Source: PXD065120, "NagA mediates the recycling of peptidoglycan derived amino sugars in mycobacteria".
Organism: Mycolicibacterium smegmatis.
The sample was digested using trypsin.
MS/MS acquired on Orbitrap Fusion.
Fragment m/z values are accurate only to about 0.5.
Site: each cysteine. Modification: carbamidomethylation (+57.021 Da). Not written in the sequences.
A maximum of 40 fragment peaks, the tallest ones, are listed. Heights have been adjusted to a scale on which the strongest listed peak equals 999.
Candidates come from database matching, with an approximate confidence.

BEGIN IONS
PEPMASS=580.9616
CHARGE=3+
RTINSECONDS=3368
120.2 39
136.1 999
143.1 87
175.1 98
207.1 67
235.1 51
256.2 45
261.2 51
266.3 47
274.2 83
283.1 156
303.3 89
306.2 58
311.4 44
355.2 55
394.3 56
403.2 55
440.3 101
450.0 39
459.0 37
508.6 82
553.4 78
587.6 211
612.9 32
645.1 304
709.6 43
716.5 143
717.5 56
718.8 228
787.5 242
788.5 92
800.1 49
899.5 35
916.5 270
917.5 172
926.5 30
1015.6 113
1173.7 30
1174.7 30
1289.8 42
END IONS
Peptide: AAYFDGTVEAYLHKR
How sure: 0.99
Elemental formula: C80H117N21O23
Theoretical neutral mass: 1739.8631 Da
Mass error: -0.1 ppm
Explained intensity: 83%
Bonds covered: 12 of 14
Protein's organism: Mycolicibacterium smegmatis
Order not shown by the fragments: G6-T7
Marked peaks: 136.1 = Y immonium | 645.1 = y11 2+ | 916.5 = y7 | 787.5 = y6 | 718.8 = y12 2+ | 587.6 = y10 2+ | 917.5 = y7 M+1 | 716.5 = y5 | 1015.6 = y8 | 440.3 = y3 | 175.1 = y1 | 788.5 = y6 M+1 | 303.3 = y2 | 143.1 = b2 | 508.6 = y8 2+ | 553.4 = y4 | 306.2 = b3 | 394.3 = y6 2+ | 717.5 = y5 M+1 | 800.1 = y13 2+ | 709.6 = y12-H2O 2+ | 120.2 = F immonium | 450.0 = y7-H2O 2+ | 459.0 = y7 2+ | 899.5 = y7-NH3 | 1173.7 = y10